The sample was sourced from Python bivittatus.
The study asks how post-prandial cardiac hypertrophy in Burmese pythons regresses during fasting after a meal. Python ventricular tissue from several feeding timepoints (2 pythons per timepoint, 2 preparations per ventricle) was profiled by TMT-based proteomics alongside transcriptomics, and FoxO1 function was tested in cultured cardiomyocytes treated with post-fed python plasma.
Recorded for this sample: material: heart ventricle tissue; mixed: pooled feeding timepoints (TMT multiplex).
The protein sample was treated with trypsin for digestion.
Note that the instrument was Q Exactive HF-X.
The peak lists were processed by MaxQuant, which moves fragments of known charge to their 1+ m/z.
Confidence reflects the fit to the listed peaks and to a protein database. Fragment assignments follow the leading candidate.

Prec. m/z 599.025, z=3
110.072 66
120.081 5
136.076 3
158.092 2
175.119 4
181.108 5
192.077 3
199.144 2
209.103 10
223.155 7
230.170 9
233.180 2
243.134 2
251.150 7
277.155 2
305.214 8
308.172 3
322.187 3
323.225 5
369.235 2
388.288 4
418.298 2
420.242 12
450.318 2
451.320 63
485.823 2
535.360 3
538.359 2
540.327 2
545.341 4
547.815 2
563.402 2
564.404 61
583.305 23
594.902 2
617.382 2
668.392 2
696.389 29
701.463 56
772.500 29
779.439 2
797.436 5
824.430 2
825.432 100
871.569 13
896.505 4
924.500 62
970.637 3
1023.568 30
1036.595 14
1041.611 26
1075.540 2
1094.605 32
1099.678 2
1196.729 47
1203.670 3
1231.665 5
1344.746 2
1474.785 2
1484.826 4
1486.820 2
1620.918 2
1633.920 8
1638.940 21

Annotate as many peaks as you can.
110.072 is imm. H, 136.076 is imm. Y, 181.108 is int. AH-CO, 199.144 is int. VV, 209.103 is int. AH, 223.155 is int. HL-CO, 243.134 is int. LE, 251.150 is int. HL, 277.155 is int. YL, 305.214 is intact tag, 308.172 is int. VAH, 322.187 is int. AHL, 420.242 is b1, 451.320 is y1, 485.823 is y6^2, 564.404 is y2, 583.305 is b2, 668.392 is a3, 696.389 is b3, 701.463 is y3, 772.500 is y4, 797.436 is a4, 825.432 is b4, 871.569 is y5, 896.505 is a5, 924.500 is b5, 970.637 is y6, 1023.568 is b6, 1094.605 is b7, 1099.678 is y7, 1203.670 is a8, 1231.665 is b8, 1344.746 is b9

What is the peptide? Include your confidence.
- [TMTpro]-DYLEVVAHLK[TMTpro] [confident]

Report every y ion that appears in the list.
y1, y2, y3, y4, y5, y6 and y7.

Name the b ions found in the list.
b1, b2, b3, b4, b5, b6, b7, b8 and b9.

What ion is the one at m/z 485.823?
m/z 485.823 is y6^2: the last 6 residues (VVAHLK), charge 2+.